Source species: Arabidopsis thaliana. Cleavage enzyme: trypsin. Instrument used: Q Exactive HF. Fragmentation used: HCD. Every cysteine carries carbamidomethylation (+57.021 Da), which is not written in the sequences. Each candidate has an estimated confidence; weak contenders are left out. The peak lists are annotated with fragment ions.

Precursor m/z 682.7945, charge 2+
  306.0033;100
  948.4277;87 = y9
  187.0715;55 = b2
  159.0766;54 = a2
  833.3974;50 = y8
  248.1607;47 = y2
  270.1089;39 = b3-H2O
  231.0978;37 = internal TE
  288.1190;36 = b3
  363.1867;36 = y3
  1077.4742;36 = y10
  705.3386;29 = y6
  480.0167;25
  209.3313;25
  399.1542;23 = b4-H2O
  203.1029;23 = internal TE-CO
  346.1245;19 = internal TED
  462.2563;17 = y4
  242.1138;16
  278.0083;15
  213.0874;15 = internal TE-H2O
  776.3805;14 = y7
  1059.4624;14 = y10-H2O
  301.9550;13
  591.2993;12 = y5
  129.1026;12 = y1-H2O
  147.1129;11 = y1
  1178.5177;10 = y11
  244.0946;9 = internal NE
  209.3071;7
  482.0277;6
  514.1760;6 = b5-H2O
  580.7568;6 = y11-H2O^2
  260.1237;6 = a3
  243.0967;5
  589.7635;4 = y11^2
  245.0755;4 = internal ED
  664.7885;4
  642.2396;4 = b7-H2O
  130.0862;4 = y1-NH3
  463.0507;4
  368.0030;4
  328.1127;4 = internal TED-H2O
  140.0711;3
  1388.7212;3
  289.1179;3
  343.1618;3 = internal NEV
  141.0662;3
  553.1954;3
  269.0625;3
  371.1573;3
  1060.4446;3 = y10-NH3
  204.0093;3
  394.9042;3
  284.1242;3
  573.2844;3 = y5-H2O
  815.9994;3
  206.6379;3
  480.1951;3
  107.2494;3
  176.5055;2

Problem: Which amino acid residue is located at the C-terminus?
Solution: K, lysine.

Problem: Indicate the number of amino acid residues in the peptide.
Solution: Residues: 13.

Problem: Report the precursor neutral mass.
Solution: The m/z less the proton mass (1.00728), all multiplied by 2, is 1363.574 Da.

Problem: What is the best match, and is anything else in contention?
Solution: DATEDGANEVDTK 99%

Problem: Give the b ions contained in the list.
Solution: b2 and b3.

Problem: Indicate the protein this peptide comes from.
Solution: UPF0496 protein At3g28290 (At3g28290, P0DI78), residues 326 to 338 (shared; other genes: 3).

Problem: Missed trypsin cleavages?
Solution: None.